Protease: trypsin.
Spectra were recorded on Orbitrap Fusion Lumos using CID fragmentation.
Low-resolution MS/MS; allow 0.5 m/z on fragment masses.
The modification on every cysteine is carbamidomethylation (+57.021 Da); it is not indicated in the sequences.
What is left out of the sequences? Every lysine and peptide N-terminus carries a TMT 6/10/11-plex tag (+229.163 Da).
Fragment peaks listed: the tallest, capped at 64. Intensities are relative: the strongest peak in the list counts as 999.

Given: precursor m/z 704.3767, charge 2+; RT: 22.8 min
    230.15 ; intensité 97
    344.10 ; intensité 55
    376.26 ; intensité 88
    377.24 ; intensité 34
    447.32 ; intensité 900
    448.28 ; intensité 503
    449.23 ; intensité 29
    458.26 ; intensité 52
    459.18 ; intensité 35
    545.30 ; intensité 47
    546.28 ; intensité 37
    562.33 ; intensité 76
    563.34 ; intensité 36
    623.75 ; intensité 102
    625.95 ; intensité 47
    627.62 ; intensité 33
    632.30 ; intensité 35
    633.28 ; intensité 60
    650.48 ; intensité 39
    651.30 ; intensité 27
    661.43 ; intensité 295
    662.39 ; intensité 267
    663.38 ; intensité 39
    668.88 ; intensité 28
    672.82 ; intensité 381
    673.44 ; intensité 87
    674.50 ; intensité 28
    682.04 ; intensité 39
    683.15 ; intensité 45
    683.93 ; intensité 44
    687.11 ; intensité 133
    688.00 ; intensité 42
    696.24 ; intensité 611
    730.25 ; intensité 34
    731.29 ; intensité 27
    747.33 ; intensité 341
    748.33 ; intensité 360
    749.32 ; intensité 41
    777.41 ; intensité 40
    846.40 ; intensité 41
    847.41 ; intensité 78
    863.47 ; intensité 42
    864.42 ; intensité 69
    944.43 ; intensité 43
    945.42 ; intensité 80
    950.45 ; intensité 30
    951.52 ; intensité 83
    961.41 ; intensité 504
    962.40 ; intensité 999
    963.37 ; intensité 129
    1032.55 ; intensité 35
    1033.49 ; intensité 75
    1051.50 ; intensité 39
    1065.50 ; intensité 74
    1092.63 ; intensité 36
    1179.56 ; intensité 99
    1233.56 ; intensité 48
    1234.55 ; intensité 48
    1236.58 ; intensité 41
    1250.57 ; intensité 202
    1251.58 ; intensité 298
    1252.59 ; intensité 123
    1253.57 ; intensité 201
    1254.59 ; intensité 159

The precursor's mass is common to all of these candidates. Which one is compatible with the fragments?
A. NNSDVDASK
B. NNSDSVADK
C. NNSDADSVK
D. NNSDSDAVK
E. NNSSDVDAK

Option: E; peptide: NNSSDVDAK. Matched b and y ion counts: 9 for A, 12 for B, 11 for C, 11 for D and 14 for E.

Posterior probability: 0.99
Fragment assignments:
344.10,b1
376.26,y1
447.32,y2
458.26,b2
562.33,y3
563.34,y3 iso1
632.30,b4
661.43,y4
696.24,precursor-NH3^2
730.25,b5-NH3
747.33,b5
863.47,y6
944.43,b7-NH3
950.45,y7
961.41,b7
1032.55,b8